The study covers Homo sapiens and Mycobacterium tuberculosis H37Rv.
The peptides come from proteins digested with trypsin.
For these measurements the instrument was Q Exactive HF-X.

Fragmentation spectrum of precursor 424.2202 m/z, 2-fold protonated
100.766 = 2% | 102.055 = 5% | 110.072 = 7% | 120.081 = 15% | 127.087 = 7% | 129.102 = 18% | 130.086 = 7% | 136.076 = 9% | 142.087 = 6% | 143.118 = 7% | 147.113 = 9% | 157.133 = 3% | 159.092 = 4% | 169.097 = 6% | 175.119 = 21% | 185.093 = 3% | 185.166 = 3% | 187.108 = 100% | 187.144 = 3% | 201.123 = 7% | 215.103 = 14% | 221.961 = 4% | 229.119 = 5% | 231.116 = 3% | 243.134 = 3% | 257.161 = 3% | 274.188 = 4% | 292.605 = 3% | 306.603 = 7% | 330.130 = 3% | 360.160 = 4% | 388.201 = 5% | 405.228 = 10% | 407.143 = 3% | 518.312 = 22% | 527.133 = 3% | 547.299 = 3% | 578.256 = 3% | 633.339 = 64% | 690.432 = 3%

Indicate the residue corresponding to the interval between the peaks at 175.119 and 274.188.
Taking the difference yields 99.069, in agreement with valine (V), residue mass 99.068.

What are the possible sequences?
DVDIMVR - 98%

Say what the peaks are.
{"y(1) +R": 175.12, "y(2) +V": 274.19, "y(3) +M": 405.23, "y(4) +I": 518.31, "y(5) +D": 633.34, "b(2) +DV": 215.10, "b(3) +D": 330.13, "y(2)-17": 257.16, "y(3)-17": 388.20, "a(2)": 187.11, "int DI-28": 201.12, "int DI": 229.12, "int MV": 231.12, "int DIM": 360.16}